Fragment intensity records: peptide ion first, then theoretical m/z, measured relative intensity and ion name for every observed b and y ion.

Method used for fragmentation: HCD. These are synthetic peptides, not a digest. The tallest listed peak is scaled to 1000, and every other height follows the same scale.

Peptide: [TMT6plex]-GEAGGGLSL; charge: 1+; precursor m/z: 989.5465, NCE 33
[219.134,30] y2
[287.192,200] b1
[416.234,970] b2
[487.271,710] b3
[503.282,10] y6
[544.293,480] b4
[574.320,30] y7
[601.314,470] b5
[658.336,1000] b6
[703.362,20] y8
[771.420,950] b7
[858.452,620] b8

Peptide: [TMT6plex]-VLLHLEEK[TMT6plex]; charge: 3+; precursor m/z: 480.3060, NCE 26
[329.239,20] b1
[346.736,1000] b4++
[374.226,70] y4++
[376.276,140] y1
[403.279,280] b5++
[442.323,90] b2
[442.756,120] y5++
[467.800,290] b6++
[505.318,400] y2
[532.321,90] b7++
[555.407,660] b3
[555.840,10] y7++
[634.361,730] y3
[692.466,230] b4
[747.445,400] y4
[884.504,10] y5

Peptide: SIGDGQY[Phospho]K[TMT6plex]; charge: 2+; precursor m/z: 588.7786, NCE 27
[201.123,380] b2
[258.145,80] b3
[373.172,150] b4
[376.276,420] y1
[402.696,500] y4++
[430.193,30] b5
[460.210,210] y5++
[488.721,1000] y6++
[545.263,80] y7++
[558.252,40] b6
[619.305,630] y2
[747.364,50] y3
[804.385,360] y4
[919.412,60] y5
[976.434,320] y6

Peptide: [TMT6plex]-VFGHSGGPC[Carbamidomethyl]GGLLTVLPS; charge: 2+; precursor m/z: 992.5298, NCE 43
[203.103,230] y2
[316.187,10] y3
[329.239,110] b1
[476.307,80] b2
[533.328,140] b3
[564.777,210] b9++
[593.287,220] b10++
[621.798,1000] b11++
[670.387,210] b4
[678.340,220] b12++
[734.882,20] b13++
[757.419,130] b5
[814.441,100] b6
[871.462,210] b7
[968.515,10] b8
[1128.546,10] b9
[1185.567,10] b10
[1242.589,40] b11
[1355.673,10] b12

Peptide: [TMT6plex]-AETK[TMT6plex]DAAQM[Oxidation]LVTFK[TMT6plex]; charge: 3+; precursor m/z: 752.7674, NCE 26
[301.207,42] b1
[376.276,250] y1
[430.250,83] b2
[502.295,1000] b5++
[523.344,292] y2
[537.813,167] b6++
[573.332,250] b7++
[624.392,833] y3
[637.361,500] b8++
[710.879,500] b9++
[723.460,500] y4
[767.421,708] b10++
[816.955,750] b11++
[836.544,208] y5
[867.479,208] b12++
[914.026,83] y12++
[941.013,83] b13++
[978.547,42] y13++
[983.580,125] y6
[1145.657,83] b7
[1253.713,167] y9

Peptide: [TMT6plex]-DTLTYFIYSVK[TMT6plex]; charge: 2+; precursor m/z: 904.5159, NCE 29
[345.197,500] b1
[376.276,1000] y1
[446.245,260] b2
[475.344,310] y2
[559.329,370] b3
[562.376,430] y3
[660.377,580] b4
[725.440,660] y4
[823.440,430] b5
[838.524,340] y5
[970.508,510] b6
[985.592,370] y6
[1083.592,390] b7
[1148.655,260] y7
[1246.656,120] b8
[1249.703,190] y8
[1463.835,140] y10

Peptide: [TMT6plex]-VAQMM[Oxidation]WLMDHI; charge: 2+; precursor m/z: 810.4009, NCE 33
[269.161,1000] y2
[329.239,210] b1
[384.188,460] y3
[400.276,150] b2
[515.228,370] y4
[528.334,170] b3
[628.312,140] y5
[659.375,220] b4
[744.854,220] b10++
[806.410,280] b5
[992.490,220] b6
[1105.574,240] b7
[1236.614,190] b8
[1351.641,230] b9